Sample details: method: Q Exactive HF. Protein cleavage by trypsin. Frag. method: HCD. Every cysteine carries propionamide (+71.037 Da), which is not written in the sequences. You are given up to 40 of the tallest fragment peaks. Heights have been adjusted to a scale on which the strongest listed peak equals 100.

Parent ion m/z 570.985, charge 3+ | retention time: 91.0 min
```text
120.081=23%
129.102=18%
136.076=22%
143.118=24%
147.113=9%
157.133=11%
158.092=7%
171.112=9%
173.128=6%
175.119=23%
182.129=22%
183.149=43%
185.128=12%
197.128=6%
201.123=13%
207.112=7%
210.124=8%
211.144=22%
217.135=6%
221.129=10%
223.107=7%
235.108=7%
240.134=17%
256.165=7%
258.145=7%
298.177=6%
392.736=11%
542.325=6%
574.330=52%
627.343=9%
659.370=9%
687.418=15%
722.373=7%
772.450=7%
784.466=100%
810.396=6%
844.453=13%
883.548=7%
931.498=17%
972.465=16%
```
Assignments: {"175.119": "y1", "574.330": "y5", "687.418": "y6", "784.466": "y7", "392.736": "y7^2+", "258.145": "b3", "158.092": "y1-NH3", "240.134": "b3-H2O", "810.396": "b9-H2O", "298.177": "int SPI"}
Sequence: GTVADSSPIVPISAQLR
Confidence: 0.90
Monoisotopic mass: 1709.9312 Da; From protein: protein-synthesizing GTPase (PANT1444_LOCUS15271, A0A7S0EZC6); Location: 235-251; Precursor neutral mass: 1709.933 Da